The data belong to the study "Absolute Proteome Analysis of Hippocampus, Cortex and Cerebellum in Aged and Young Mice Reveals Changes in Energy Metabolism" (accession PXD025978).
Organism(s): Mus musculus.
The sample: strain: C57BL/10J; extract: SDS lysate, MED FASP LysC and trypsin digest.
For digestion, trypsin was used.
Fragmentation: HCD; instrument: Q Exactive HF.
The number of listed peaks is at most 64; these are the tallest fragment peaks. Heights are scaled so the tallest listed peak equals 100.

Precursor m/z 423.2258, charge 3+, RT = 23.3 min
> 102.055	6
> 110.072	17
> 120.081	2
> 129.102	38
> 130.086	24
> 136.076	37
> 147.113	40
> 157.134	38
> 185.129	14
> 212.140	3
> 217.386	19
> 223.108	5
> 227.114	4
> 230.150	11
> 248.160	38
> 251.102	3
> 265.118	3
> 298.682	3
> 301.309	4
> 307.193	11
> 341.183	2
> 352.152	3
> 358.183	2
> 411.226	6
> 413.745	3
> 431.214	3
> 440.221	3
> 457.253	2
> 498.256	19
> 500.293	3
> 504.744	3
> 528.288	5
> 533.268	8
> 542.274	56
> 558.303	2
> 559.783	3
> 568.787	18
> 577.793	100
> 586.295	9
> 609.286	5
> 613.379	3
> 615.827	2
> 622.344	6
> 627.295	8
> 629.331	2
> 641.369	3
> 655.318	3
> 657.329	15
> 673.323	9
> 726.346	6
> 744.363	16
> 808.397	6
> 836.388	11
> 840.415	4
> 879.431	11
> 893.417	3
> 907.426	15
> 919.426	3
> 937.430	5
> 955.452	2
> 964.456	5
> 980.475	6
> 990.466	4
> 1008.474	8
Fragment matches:
  147.113 y(1)
  248.160 y(2)
  411.226 y(3)
  498.256 y(4)
  627.295 y(5)
  840.415 y(7)
  542.274 y(9)++
  577.793 y(10)++
  185.129 b(2)
  641.369 b(6)
  129.102 y(1)-H2O
  130.086 y(1)-NH3
  230.150 y(2)-H2O
  609.286 y(5)-H2O
  533.268 y(9)-H2O++
  568.787 y(10)-H2O++
  157.134 a(2)
  613.379 a(6)
  223.108 int(SY-CO)
  251.102 int(SY)
  265.118 int(YT)
  352.152 int(SYT)
  358.183 int(SRN)
  457.253 int(SRNV)
  102.055 immonium E
  136.076 immonium Y
ID: LASRNVESYTK (0.99)
Modifications: none | Mass error: -1.0 ppm | Intensity explained: 68% | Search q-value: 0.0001 | From protein: Dolichyl-diphosphooligosaccharide--protein glycosyltransferase subunit 1 (Rpn1, Q91YQ5) | Position in protein: 178-188 | Taxon: Mus musculus | Neutral mass: 1266.656 Da | Residues whose order the peaks leave open: S3-R4, N5-V6